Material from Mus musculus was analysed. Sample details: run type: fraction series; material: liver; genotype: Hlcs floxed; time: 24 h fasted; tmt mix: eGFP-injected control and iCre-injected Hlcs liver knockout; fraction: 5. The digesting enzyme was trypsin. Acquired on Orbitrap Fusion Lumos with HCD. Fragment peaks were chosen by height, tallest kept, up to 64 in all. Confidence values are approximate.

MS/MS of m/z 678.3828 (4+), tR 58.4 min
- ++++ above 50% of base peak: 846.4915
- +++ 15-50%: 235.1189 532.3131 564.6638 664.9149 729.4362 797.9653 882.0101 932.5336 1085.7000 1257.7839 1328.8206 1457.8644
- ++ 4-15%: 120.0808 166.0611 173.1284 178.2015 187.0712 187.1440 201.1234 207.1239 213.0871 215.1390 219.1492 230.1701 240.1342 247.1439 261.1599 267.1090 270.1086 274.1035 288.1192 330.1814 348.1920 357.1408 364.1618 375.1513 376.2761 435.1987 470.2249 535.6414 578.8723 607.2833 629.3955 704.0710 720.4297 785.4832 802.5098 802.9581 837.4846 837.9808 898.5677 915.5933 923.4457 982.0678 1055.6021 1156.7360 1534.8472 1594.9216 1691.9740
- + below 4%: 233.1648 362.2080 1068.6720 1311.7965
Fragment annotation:
  376.2761 y(1) +K(tmt)
  802.5098 y(5)
  915.5933 y(6) +I
  1085.7000 y(8) +GI
  1156.7360 y(9) +A
  578.8723 y(9)++
  1257.7839 y(10) +T
  629.3955 y(10)++
  1328.8206 y(11) +A
  664.9149 y(11)++
  1457.8644 y(12) +E
  729.4362 y(12)++
  1594.9216 y(13) +H
  797.9653 y(13)++
  532.3131 y(13)+++
  1691.9740 y(14) +P
  846.4915 y(14)++
  564.6638 y(14)+++
  882.0101 y(15)++ +A
  932.5336 y(16)++ +T
  982.0678 y(17)++ +V
  1055.6021 y(18)++ +F
  704.0710 y(18)+++
  201.1234 b(2) +IS
  785.4832 y(5)-NH3
  898.5677 y(6)-NH3
  1068.6720 y(8)-NH3
  1311.7965 y(11)-NH3
  720.4297 y(12)-H2O++
  837.9808 y(14)-NH3++
  240.1342 b(3)-H2O
  470.2249 b(5)-H2O
  173.1284 a(2)
  187.0712 int. GE
  187.1440 int. TI-CO
  207.1239 int. PH-CO
  215.1390 int. TI
  219.1492 int. FV-CO
  233.1648 int. IF-CO
  235.1189 int. PH
  247.1439 int. FV
  261.1599 int. IF
  267.1090 int. HE
  270.1086 int. GET-H2O
  274.1035 int. SGE
  288.1192 int. GET
  330.1814 int. FVT-H2O
  348.1920 int. FVT
  362.2080 int. TIF
  364.1618 int. PHE
  375.1513 int. SGET
  435.1987 int. APHE
  607.2833 int. PHEATA
  120.0808 immonium F
  230.1701 intact tag
Best hit: ISGETIFVTAPHEATAGIIGVNRK(tmt) (99%)
Modifications: a TMT 6/10/11-plex tag on K24 | Elemental formula: C118[13C]4H201N32[15N]O36 | Calculated monoisotopic mass: 2709.5017 Da | Precursor mass error: +0.2 ppm | Explained intensity: 92% | Bond coverage: 15 of 23 | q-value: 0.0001 | Precursor neutral mass: 2709.502 Da | Residues whose order the peaks leave open: I1-S2, G3-I6, G17-I18, G20-R23